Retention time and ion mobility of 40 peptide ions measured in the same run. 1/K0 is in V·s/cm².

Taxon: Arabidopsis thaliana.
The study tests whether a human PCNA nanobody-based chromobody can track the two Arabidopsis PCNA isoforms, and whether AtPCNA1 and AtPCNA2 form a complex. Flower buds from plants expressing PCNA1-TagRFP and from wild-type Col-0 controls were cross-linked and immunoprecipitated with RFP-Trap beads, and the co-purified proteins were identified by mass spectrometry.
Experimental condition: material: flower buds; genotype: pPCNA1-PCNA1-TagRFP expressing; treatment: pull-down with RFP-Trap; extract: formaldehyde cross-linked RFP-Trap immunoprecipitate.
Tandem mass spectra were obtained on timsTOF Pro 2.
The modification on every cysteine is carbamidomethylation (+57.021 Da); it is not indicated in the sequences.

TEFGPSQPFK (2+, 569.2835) RT 30.2 min; 1/K0 = 0.851
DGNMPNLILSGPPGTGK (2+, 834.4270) RT 55.1 min; 1/K0 = 1.041
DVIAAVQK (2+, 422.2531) RT 20.1 min; 1/K0 = 0.763
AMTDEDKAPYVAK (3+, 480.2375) RT 15.8 min; 1/K0 = 0.802
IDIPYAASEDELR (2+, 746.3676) RT 48.3 min; 1/K0 = 0.990
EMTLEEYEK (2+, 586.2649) RT 26.4 min; 1/K0 = 0.934
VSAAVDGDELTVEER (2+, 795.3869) RT 30.9 min; 1/K0 = 1.014
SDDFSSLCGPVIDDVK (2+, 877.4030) RT 53.7 min; 1/K0 = 1.066
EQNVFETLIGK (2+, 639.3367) RT 65.1 min; 1/K0 = 0.913
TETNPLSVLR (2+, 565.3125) RT 47.8 min; 1/K0 = 0.860
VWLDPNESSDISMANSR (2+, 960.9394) RT 47.3 min; 1/K0 = 1.106
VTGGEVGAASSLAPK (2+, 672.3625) RT 24.5 min; 1/K0 = 0.948
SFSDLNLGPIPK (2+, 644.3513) RT 56.1 min; 1/K0 = 0.929
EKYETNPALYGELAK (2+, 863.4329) RT 33.5 min; 1/K0 = 1.079
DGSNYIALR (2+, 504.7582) RT 28.1 min; 1/K0 = 0.810
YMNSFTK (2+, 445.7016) RT 18.5 min; 1/K0 = 0.786
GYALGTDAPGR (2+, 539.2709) RT 19.3 min; 1/K0 = 0.847
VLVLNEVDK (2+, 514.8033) RT 35.5 min; 1/K0 = 0.842
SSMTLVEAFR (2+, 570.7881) RT 51.6 min; 1/K0 = 0.855
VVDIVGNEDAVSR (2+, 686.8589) RT 29.5 min; 1/K0 = 0.962
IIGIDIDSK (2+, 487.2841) RT 41.7 min; 1/K0 = 0.820
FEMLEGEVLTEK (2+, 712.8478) RT 53.4 min; 1/K0 = 0.966
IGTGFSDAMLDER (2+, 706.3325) RT 44.7 min; 1/K0 = 0.984
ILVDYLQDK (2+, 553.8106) RT 43.6 min; 1/K0 = 0.879
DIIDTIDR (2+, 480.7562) RT 37.2 min; 1/K0 = 0.807
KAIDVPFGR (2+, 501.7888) RT 29.4 min; 1/K0 = 0.824
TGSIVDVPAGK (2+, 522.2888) RT 24.4 min; 1/K0 = 0.846
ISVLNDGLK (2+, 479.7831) RT 34.5 min; 1/K0 = 0.803
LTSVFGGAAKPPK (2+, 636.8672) RT 25.8 min; 1/K0 = 0.975
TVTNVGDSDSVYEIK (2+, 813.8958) RT 31.2 min; 1/K0 = 1.015
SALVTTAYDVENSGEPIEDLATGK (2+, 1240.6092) RT 63.4 min; 1/K0 = 1.217
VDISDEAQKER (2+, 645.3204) RT 13.3 min; 1/K0 = 0.941
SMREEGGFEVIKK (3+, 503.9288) RT 20.3 min; 1/K0 = 0.800
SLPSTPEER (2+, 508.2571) RT 15.1 min; 1/K0 = 0.806
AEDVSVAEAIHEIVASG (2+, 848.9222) RT 74.1 min; 1/K0 = 1.042
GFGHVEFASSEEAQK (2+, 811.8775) RT 25.2 min; 1/K0 = 1.021
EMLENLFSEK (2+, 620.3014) RT 57.3 min; 1/K0 = 0.928
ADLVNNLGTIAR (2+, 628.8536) RT 44.8 min; 1/K0 = 0.922
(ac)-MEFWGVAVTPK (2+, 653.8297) RT 76.5 min; 1/K0 = 0.978
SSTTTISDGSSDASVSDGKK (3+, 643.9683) RT 12.5 min; 1/K0 = 0.877